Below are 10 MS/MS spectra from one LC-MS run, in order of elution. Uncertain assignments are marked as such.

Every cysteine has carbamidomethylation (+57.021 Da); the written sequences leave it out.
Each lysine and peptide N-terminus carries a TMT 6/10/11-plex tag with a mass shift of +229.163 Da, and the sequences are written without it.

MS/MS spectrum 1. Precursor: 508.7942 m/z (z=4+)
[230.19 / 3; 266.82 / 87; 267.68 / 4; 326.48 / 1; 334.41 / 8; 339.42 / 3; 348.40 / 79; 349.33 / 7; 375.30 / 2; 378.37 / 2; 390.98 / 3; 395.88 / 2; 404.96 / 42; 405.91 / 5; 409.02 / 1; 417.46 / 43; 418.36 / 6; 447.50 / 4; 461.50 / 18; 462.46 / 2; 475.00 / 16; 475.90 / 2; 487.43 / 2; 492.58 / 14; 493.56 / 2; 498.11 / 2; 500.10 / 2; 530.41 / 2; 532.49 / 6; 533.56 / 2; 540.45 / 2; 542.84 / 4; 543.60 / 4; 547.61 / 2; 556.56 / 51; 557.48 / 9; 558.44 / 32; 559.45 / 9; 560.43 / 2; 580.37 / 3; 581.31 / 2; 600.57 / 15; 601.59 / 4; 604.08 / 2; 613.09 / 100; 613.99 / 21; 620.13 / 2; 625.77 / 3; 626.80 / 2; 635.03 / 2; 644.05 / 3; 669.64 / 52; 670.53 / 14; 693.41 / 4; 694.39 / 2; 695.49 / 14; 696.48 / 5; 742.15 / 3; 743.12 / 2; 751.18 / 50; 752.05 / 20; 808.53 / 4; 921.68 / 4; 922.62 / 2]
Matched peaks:
532.49: y2
266.82: y2++
417.46: y5++
475.00: y6++
556.56: y7++
613.09: y8++
669.64: y9++
492.58: y10+++
487.43: b3
558.44: b4
695.49: b5
348.40: b5++
808.53: b6
404.96: b6++
921.68: b7
461.50: b7++
542.84: b8++
600.57: b9++
644.05: b10++
693.41: b11++
751.18: b12++
533.56: y2 isotope
559.45: b4 isotope
696.48: b5 isotope
922.62: b7 isotope
Peptide call: VGTAHIIYN[Deamidated]SVDKR (high, 98%)
Precursor error: -2.1 ppm
Share of listed intensity explained: 80%
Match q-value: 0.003

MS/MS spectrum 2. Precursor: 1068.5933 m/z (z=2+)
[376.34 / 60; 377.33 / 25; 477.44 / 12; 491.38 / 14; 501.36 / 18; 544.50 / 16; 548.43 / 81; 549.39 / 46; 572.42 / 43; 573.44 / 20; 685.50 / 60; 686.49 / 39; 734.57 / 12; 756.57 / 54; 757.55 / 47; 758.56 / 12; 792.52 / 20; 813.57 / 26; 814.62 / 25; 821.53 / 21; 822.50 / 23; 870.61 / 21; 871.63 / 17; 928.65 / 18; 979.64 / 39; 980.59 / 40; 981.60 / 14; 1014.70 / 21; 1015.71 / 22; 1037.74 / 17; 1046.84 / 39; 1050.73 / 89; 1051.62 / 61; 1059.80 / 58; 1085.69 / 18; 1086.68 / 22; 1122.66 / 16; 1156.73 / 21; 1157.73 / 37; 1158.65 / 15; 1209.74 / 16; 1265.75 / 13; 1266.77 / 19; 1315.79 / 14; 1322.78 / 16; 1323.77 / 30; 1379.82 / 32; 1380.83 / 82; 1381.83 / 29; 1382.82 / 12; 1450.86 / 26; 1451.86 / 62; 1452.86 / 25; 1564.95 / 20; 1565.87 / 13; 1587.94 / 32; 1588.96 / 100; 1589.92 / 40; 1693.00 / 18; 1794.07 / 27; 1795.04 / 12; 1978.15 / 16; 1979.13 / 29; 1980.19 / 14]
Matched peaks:
376.34: y1
477.44: y2
548.43: y3
734.57: y5
821.53: y6
979.64: y8
1050.73: y9
1265.75: y12
1322.78: y13
1379.82: y14
1450.86: y15
501.36: b3
572.42: b4
685.50: b5
756.57: b6
813.57: b7
870.61: b8
1014.70: b10
1085.69: b11
1156.73: b12
1587.94: b17
544.50: a4
573.44: b4 isotope
1051.62: y9 isotope
Peptide call: LTGALAGGGSAAGTSAN[Deamidated]ATK via the M+1 peak (fairly high, 90%)
Share of listed intensity explained: 42%

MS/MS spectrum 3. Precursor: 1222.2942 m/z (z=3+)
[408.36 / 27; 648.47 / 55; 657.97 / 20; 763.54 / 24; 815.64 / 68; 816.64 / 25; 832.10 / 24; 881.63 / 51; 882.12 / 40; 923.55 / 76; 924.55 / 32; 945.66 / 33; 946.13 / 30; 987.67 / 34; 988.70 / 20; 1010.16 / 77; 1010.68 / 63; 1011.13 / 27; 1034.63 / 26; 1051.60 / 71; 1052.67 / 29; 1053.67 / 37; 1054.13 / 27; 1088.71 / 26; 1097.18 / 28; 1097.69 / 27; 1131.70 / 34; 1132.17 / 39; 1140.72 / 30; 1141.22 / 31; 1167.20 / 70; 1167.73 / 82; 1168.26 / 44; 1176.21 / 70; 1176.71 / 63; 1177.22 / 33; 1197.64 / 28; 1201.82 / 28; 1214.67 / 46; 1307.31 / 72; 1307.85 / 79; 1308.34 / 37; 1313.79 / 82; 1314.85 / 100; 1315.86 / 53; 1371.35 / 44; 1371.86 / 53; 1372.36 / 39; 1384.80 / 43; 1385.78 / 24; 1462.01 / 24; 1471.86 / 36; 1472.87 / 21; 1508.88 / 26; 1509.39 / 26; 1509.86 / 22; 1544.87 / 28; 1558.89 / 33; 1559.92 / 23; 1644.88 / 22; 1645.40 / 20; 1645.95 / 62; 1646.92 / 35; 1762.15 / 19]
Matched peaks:
648.47: y4
763.54: y5
923.55: y6
1051.60: y7
1214.67: y8
1313.79: y9
1384.80: y10
1471.86: y11
1558.89: y12
1645.95: y13
815.64: b3
408.36: b3++
987.67: b5
1088.71: b6
1201.82: b7
1314.85: b8
657.97: b8++
1462.01: b9
832.10: b11++
1762.15: b12
881.63: b12++
945.66: b13++
1010.16: b14++
1053.67: b15++
1097.18: b16++
1140.72: b17++
1307.31: b20++
1371.35: b21++
1508.88: b23++
1644.88: b26++
1034.63: y7-NH3
1197.64: y8-NH3
816.64: b3 isotope
924.55: y6 isotope
988.70: b5 isotope
1052.67: y7 isotope
1315.86: b8 isotope
1385.78: y10 isotope
1472.87: y11 isotope
1559.92: y12 isotope
1646.92: y13 isotope
Peptide call: KIDGDTIIFSNVQESSSAVYQCN[Deamidated]ASNK via the M+1 peak (medium, 80%)

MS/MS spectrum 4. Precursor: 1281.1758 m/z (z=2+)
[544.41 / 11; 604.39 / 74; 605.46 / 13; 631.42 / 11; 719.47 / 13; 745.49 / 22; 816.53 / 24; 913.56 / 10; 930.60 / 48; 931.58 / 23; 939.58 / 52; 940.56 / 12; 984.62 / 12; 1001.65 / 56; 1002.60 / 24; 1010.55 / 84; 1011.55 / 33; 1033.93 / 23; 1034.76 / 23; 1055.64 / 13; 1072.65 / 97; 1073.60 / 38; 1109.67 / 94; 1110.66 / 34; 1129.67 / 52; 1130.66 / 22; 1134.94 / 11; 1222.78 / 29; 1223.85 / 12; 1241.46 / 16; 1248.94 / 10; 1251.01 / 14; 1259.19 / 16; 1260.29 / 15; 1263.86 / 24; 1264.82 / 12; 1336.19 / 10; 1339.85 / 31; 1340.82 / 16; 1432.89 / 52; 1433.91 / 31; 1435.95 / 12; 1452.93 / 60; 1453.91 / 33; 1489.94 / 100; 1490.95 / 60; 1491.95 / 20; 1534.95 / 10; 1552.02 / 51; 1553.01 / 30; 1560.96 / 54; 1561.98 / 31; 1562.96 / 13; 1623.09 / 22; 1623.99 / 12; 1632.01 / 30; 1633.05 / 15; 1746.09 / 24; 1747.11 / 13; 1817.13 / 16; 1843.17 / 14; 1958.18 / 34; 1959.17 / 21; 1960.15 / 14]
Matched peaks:
604.39: y6
719.47: y7
939.58: y9
1010.55: y10
1109.67: y11
1222.78: y12
1432.89: y14
1489.94: y15
1560.96: y16
1632.01: y17
1746.09: y18
1817.13: y19
544.41: b3
631.42: b4
745.49: b5
816.53: b6
930.60: b7
1001.65: b8
1072.65: b9
1129.67: b10
1339.85: b12
1452.93: b13
1552.02: b14
1623.09: b15
1843.17: b17
1958.18: b18
913.56: b7-NH3
984.62: b8-NH3
1055.64: b9-NH3
1435.95: b13-NH3
1534.95: b14-NH3
605.46: y6 isotope
931.58: b7 isotope
940.56: y9 isotope
1002.60: b8 isotope
1011.55: y10 isotope
1073.60: b9 isotope
1110.66: y11 isotope
1130.66: b10 isotope
1223.85: y12 isotope
1340.82: b12 isotope
1433.91: y14 isotope
1453.91: b13 isotope
1490.95: y15 isotope
1553.01: b14 isotope
1561.98: y16 isotope
1623.99: b15 isotope
1633.05: y17 isotope
1747.11: y18 isotope
1959.17: b18 isotope
Peptide call: VTNSNANAAGPLIVAGYN[Deamidated]VSGSVR (high, 98%)
Precursor error: -3.0 ppm
Share of listed intensity explained: 88%
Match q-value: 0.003

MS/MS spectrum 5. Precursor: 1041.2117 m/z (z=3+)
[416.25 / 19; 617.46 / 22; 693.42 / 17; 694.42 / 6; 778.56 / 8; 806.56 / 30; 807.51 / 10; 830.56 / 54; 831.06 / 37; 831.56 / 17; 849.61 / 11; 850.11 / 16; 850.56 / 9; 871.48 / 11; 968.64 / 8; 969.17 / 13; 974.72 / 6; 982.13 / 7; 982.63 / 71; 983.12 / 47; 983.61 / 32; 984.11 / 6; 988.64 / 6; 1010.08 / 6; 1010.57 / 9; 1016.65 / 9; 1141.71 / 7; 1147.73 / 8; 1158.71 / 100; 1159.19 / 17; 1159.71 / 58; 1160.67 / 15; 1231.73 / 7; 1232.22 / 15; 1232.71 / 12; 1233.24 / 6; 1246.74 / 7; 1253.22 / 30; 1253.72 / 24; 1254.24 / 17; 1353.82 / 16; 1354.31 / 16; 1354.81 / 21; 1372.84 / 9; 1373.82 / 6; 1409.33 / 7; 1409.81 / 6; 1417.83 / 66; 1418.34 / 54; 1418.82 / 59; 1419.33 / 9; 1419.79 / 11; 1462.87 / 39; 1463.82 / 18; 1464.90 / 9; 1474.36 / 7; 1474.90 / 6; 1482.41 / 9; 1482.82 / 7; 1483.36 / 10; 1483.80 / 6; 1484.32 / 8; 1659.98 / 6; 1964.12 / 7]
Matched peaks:
617.46: y5
1158.71: y10
1659.98: y13
830.56: y13++
1353.82: y22++
416.25: b2
693.42: b4
806.56: b5
1016.65: b7
1147.73: b8
1246.74: b9
1462.87: b11
1964.12: b14
982.63: b14++
1253.22: b19++
1417.83: b22++
1474.36: b23++
1141.71: y10-NH3
694.42: b4 isotope
807.51: b5 isotope
1463.82: b11 isotope
Peptide call: AN[Deamidated]YNLPIMVTDSGKPPMTN[Deamidated]ITDLR (medium, 80%) / ANYN[Deamidated]LPIMVTDSGKPPMTN[Deamidated]ITDLR (very low, 5%)
The fragments leave the site open.

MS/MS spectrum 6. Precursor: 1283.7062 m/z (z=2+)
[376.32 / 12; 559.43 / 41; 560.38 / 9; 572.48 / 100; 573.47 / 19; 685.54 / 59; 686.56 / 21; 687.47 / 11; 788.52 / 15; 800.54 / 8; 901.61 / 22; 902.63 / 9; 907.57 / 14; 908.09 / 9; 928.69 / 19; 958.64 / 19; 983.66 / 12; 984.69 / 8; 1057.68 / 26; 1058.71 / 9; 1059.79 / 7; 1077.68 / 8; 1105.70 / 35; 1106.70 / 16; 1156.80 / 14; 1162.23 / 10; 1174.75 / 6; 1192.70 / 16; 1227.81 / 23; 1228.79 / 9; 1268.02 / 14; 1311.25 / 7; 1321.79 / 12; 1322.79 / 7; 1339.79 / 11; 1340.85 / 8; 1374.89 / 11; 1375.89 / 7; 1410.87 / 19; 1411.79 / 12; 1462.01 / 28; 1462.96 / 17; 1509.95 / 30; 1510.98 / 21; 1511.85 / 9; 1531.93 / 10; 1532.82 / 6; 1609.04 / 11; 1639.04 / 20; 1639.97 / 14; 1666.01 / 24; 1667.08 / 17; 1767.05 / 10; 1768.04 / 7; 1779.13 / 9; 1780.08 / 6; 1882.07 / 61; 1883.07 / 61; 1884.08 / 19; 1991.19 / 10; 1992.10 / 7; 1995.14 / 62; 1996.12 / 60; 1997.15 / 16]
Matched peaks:
376.32: y1
572.48: y3
685.54: y4
800.54: y5
928.69: y6
1057.68: y7
1156.80: y8
1227.81: y9
1374.89: y10
1462.01: y11
1609.04: y12
1666.01: y13
1779.13: y14
559.43: b3
687.47: b4
788.52: b5
901.61: b6
958.64: b7
1105.70: b8
1192.70: b9
1339.79: b10
1410.87: b11
1509.95: b12
1639.04: b13
1767.05: b14
1882.07: b15
1995.14: b16
1991.19: y16-NH3
1174.75: b9-H2O
1321.79: b10-H2O
1077.68: a8
560.38: b3 isotope
573.47: y3 isotope
686.56: y4 isotope
902.63: b6 isotope
1058.71: y7 isotope
1106.70: b8 isotope
1228.79: y9 isotope
1340.85: b10 isotope
1375.89: y10 isotope
1411.79: b11 isotope
1462.96: y11 isotope
1510.98: b12 isotope
1639.97: b13 isotope
1667.08: y13 isotope
1768.04: b14 isotope
1780.08: y14 isotope
1883.07: b15 isotope
1992.10: y16-NH3 isotope
1996.12: b16 isotope
Peptide call: LTN[Deamidated]QTLGFSFAVEQDIPVK (fairly high, 90%) / LTNQ[Deamidated]TLGFSFAVEQDIPVK (very low, 5%)
The fragments leave the site open.
Precursor error: -4.6 ppm
Share of listed intensity explained: 88%
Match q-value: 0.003

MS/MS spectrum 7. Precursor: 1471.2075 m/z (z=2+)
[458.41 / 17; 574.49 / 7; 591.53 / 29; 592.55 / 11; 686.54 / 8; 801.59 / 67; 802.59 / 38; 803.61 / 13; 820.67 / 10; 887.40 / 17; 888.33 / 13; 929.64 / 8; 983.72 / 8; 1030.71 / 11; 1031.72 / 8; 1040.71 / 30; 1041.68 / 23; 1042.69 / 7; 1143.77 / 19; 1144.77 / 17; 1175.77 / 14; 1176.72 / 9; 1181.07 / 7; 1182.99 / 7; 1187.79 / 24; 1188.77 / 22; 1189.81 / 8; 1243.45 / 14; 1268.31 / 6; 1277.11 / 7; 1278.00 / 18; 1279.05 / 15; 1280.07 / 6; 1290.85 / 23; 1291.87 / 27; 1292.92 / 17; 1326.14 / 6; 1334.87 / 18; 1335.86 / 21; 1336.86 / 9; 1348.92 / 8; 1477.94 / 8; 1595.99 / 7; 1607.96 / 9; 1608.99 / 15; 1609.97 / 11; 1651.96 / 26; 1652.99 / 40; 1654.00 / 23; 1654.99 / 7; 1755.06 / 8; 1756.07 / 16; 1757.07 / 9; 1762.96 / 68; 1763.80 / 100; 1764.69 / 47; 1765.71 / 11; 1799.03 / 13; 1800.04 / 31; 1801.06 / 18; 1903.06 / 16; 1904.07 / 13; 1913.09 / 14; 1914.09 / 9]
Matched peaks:
591.53: y3
820.67: y5
983.72: y6
1040.71: y7
1187.79: y8
1334.87: y9
1651.96: y12
1799.03: y13
458.41: b2
686.54: b4
801.59: b5
929.64: b6
1030.71: b7
1143.77: b8
1290.85: b9
1607.96: b12
1755.06: b13
574.49: y3-NH3
592.55: y3 isotope
802.59: b5 isotope
1031.72: b7 isotope
1041.68: y7 isotope
1144.77: b8 isotope
1188.77: y8 isotope
Peptide call: EVPMN[Deamidated]QTLFGEMFFGYNN[Deamidated]QSK (medium, 70%) / EVPMN[Deamidated]QTLFGEMFFGYN[Deamidated]NQSK (very low, 15%) / EVPMN[Deamidated]QTLFGEMFFGYNNQ[Deamidated]SK (very low, 10%)
The fragments leave the site open.

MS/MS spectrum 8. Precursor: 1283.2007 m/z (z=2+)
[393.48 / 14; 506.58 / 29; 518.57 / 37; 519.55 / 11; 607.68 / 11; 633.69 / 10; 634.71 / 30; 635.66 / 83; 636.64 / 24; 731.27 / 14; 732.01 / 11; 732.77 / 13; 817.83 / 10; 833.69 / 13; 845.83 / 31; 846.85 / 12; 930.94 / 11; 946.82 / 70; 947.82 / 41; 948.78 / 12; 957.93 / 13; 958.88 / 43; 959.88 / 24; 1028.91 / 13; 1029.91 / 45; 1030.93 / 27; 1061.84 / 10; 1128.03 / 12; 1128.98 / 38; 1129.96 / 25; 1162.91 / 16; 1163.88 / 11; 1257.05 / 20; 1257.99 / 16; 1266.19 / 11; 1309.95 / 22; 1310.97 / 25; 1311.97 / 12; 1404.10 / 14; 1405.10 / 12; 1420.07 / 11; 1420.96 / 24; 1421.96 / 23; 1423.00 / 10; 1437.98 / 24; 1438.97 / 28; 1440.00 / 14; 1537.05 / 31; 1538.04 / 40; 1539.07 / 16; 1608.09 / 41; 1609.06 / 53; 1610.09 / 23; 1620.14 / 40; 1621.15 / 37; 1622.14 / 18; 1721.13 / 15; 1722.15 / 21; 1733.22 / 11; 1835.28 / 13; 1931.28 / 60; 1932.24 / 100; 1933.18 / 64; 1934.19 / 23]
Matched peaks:
518.57: y4
633.69: y5
833.69: y7
946.82: y8
1061.84: y9
1162.91: y10
1309.95: y11
1437.98: y12
1537.05: y13
1608.09: y14
1721.13: y15
1931.28: y17
393.48: b1
506.58: b2
635.66: b3
845.83: b5
958.88: b6
1029.91: b7
1128.98: b8
1257.05: b9
1404.10: b10
1620.14: b12
1733.22: b13
1420.96: y12-NH3
607.68: a3
817.83: a5
930.94: a6
732.77: y6 or b4
519.55: y4 isotope
636.64: b3 isotope
846.85: b5 isotope
947.82: y8 isotope
959.88: b6 isotope
1129.96: b8 isotope
1163.88: y10 isotope
1257.99: b9 isotope
1405.10: b10 isotope
1421.96: y12-NH3 isotope
1621.15: b12 isotope
Peptide call: YLQ[Deamidated]PLLAVQFTN[Deamidated]LTVDTEIR (fairly high, 95%)
Precursor error: -2.8 ppm
Share of listed intensity explained: 63%
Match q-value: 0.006

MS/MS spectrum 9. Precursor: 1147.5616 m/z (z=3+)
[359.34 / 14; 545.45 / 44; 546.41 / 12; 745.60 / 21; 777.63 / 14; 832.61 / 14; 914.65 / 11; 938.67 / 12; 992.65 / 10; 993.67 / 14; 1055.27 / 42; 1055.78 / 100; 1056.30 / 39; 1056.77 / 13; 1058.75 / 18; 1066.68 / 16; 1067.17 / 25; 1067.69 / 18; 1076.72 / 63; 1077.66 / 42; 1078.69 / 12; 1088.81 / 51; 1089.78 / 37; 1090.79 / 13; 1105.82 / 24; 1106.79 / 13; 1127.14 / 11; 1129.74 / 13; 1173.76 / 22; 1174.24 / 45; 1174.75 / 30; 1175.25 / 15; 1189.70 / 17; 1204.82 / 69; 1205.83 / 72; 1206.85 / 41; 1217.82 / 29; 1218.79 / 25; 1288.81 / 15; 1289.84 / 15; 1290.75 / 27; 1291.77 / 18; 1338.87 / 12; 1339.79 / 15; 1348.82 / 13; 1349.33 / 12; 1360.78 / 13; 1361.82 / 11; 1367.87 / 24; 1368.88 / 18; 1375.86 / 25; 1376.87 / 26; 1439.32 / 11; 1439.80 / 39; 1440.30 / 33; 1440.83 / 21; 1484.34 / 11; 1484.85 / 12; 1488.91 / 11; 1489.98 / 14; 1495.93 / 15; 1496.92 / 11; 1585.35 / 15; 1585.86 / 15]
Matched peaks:
359.34: y3
545.45: y5
745.60: y7
832.61: y8
1076.72: y10
1189.70: y11
1290.75: y12
1288.81: y23++
777.63: b5
992.65: b7
1105.82: b8
1204.82: b9
1367.87: b10
1495.93: b11
1066.68: b17-H2O++
1173.76: b19-H2O++
1439.32: b24-H2O++
546.41: y5 isotope
1077.66: y10 isotope
1106.79: b8 isotope
1291.77: y12 isotope
1368.88: b10 isotope
1496.92: b11 isotope
Peptide call: GLETFSQLVYQDSFGTFTIN[Deamidated]ESSIADSPR via the M+1 peak (medium, 80%)

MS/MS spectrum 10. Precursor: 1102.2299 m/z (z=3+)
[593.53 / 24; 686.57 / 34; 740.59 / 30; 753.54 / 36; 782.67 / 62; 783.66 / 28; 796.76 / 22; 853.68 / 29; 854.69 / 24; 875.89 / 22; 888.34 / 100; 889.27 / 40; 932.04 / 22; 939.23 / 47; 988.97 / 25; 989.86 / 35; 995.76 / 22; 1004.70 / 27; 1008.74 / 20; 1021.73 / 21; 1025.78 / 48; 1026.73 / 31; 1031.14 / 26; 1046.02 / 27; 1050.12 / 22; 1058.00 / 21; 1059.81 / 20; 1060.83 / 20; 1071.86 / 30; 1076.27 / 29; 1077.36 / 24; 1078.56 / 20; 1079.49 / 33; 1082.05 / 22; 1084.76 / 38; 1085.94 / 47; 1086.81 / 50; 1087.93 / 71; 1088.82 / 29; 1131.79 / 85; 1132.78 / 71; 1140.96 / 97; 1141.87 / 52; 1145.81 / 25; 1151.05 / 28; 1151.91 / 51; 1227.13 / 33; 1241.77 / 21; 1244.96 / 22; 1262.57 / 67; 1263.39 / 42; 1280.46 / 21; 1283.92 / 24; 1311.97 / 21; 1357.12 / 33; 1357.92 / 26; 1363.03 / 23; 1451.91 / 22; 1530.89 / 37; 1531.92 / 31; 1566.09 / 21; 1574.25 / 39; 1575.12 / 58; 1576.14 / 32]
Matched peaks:
782.67: y5
1025.78: y7
1241.77: y9
1530.89: y12
1087.93: y16++
1357.12: y20++
593.53: b3
740.59: b4
853.68: b5
1131.79: b7
888.34: b11++
1140.96: b16++
1262.57: b18++
1008.74: y7-NH3
783.66: y5 isotope
1026.73: y7 isotope
1132.78: b7 isotope
1531.92: y12 isotope
Peptide call: SYIFIYDGNKN[Deamidated]STTTDQN[Deamidated]FTSAK (low, 45%) / SYIFIYDGN[Deamidated]KNSTTTDQN[Deamidated]FTSAK (very low, 10%)
The fragments leave the site open.

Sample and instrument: The study asks whether the schizophrenia-associated A391T variant of the manganese transporter SLC39A8 changes protein N-glycosylation in the brain, using homozygous knock-in mice compared with wild type. Cortex N-glycopeptides from several mice were enriched, TMT-labelled, pooled and fractionated by high-pH reversed phase. These runs are fractions of one multiplexed pool. Recorded for this sample: organism: Mus musculus; material: cerebral cortex; time: adult; extract: N-glycopeptides (HILIC and multi-lectin enrichment, PNGase F deglycosylated); fraction: 11. For digestion, trypsin was used. Run on Orbitrap Fusion Lumos, fragmented with CID. Fragment m/z values are accurate only to about 0.5.